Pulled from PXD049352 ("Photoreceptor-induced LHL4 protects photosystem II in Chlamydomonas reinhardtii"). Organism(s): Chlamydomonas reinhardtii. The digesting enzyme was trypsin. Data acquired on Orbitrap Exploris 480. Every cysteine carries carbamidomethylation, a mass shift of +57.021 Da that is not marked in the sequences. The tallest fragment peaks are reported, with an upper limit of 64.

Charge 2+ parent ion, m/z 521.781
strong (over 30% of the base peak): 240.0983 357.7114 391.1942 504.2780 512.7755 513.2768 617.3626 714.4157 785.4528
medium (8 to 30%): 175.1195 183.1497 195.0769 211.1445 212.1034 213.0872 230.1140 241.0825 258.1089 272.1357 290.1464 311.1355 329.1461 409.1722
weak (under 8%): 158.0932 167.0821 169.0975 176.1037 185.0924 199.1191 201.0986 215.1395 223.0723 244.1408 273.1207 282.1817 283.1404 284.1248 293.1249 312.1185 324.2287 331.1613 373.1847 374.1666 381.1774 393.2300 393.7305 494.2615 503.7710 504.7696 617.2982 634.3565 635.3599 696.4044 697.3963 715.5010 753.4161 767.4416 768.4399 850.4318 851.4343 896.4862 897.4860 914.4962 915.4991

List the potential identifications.
QEAPLITDR
Probability correct: 0.99
Other candidates: none close

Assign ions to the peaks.
175.12 is y1; 290.15 is y2; 391.19 is y3; 504.28 is y4; 617.36 is y5; 714.42 is y6; 357.71 is y6 2+; 785.45 is y7; 393.23 is y7 2+; 914.50 is y8; 258.11 is b2; 329.15 is b3; 753.42 is b7; 158.09 is y1-NH3; 272.14 is y2-H2O; 273.12 is y2-NH3; 373.18 is y3-H2O; 374.17 is y3-NH3; 696.40 is y6-H2O; 767.44 is y7-H2O; 896.49 is y8-H2O; 240.10 is b2-H2O; 241.08 is b2-NH3; 311.14 is b3-H2O; 312.12 is b3-NH3; 409.17 is b4-NH3; 634.36 is b6-H2O; 850.43 is b8-H2O; 230.11 is a2; 512.78 is precursor-H2O 2+; 169.10 is AP internal; 183.15 is PL-CO internal; 211.14 is PL internal; 215.14 is IT internal; 282.18 is APL internal; 324.23 is PLI internal

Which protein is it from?
Cytochrome b559 subunit alpha (psbE, P48268), residues 61 to 69.

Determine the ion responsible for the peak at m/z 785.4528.
The peak at m/z 785.4528 is the ion y7, which here means the last 7 residues (APLITDR), charge 1+.